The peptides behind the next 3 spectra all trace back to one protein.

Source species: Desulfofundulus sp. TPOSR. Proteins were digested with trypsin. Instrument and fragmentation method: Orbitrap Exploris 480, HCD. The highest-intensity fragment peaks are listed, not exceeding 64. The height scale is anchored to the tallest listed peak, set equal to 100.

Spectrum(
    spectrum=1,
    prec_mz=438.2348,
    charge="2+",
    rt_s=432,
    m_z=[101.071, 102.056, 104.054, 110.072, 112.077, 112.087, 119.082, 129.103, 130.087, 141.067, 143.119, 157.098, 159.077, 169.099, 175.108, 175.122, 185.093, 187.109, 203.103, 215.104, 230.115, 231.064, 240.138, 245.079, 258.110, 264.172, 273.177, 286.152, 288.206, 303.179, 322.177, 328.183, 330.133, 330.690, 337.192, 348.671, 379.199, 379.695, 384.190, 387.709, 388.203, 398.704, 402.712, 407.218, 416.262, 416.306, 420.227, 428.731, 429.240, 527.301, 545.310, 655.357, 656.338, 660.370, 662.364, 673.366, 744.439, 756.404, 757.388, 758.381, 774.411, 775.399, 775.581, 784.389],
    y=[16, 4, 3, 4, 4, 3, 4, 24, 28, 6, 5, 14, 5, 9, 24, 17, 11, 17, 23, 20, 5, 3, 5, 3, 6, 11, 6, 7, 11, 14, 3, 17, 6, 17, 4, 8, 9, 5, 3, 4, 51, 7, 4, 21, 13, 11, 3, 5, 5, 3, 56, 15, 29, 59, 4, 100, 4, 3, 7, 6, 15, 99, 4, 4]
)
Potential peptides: {"TTQEIQR": "99%"}
Fragment annotation:
y1	175.122
y2	303.179
y3	416.262
y4	545.310
y5	673.366
y5^2	337.192
y6	774.411
y6^2	387.709
b2	203.103
y2-NH3	286.152
y4-H2O	527.301
y5-H2O	655.357
y5-NH3	656.338
y5-H2O^2	328.183
y6-H2O	756.404
y6-NH3	757.388
y6-NH3^2	379.199
b2-H2O	185.093
a2	175.108
internal-TQ	230.115
internal-QE	258.110
Imm-Q	101.071
Imm-E	102.056
Imm-R-NH3	112.087

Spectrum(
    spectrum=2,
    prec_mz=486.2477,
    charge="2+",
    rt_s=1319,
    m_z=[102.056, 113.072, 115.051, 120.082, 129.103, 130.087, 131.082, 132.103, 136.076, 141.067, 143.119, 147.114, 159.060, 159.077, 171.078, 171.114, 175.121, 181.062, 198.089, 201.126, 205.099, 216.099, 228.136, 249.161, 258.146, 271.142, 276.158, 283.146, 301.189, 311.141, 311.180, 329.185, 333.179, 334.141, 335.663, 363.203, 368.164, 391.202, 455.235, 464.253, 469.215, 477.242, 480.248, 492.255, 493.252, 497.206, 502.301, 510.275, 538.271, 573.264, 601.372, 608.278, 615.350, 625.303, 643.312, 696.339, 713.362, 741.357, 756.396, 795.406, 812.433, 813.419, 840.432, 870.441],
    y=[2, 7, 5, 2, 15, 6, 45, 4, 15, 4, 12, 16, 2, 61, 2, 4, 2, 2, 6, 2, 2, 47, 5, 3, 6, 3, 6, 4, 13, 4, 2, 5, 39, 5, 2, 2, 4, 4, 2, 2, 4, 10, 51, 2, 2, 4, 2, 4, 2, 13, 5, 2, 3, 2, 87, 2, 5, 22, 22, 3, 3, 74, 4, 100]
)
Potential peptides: {"TGGLYFGEK": "99%"}
Fragment annotation:
y1	147.114
y2	276.158
y3	333.179
y4	480.248
y5	643.312
y6	756.396
y7	813.419
y8	870.441
b2	159.077
b3	216.099
b4	329.185
b7	696.339
y1-H2O	129.103
y1-NH3	130.087
y2-H2O	258.146
y5-H2O	625.303
y7-H2O	795.406
b2-H2O	141.067
b3-H2O	198.089
a2	131.082
a4	301.189
precursor-H2O^2	477.242
internal-GG	115.051
internal-GL-CO	143.119
internal-GL	171.114
internal-FG	205.099
internal-GGL	228.136
internal-YF-CO	283.146
internal-YF	311.141
internal-FGE	334.141
internal-YFG	368.164
internal-GGLY	391.202
internal-YFGE	497.206
Imm-E	102.056
Imm-F	120.082
Imm-Y	136.076

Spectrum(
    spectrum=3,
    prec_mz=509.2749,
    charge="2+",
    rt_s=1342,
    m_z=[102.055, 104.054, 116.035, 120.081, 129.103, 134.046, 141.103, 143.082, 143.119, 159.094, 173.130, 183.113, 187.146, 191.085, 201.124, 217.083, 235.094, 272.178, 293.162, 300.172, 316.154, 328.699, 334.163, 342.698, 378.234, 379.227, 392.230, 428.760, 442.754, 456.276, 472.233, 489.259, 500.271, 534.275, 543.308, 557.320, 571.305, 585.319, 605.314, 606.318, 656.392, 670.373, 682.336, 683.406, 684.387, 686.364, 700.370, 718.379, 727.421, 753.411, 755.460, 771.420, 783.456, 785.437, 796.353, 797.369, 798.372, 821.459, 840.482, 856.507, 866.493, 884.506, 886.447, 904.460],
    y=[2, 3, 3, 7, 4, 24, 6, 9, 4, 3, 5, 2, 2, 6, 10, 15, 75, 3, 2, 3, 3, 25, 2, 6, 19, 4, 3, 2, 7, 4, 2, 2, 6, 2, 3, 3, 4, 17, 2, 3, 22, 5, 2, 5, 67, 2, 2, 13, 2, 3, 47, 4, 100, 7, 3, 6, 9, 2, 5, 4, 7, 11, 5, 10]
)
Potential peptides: {"LWREVVTD": "99%"}
Fragment annotation:
y1	134.046
y2	235.094
y3	334.163
y6	718.379
y7	904.460
b2	300.172
b3	456.276
b4	585.319
b4^2	293.162
b5	684.387
b5^2	342.698
b6	783.456
b6^2	392.230
b7	884.506
b7^2	442.754
y1-H2O	116.035
y2-H2O	217.083
y3-H2O	316.154
y6-H2O	700.370
y7-H2O	886.447
b7-H2O	866.493
a2	272.178
a4	557.320
a5	656.392
a6	755.460
a7	856.507
precursor-H2O^2	500.271
internal-VT-CO	173.130
internal-VT-H2O	183.113
internal-VT	201.124
internal-WRE	472.233
internal-WREV	571.305
Imm-E	102.055
Imm-W	159.094

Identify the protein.
3-isopropylmalate dehydrogenase (leuB, A0A1M6E4N2, Desulfofundulus thermosubterraneus).

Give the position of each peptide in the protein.
TGGLYFGEK (138-146), TTQEIQR (164-170), LWREVVTD (200-207).

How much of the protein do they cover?
Residues covered: 24; residues in the protein: 361; coverage: 7%.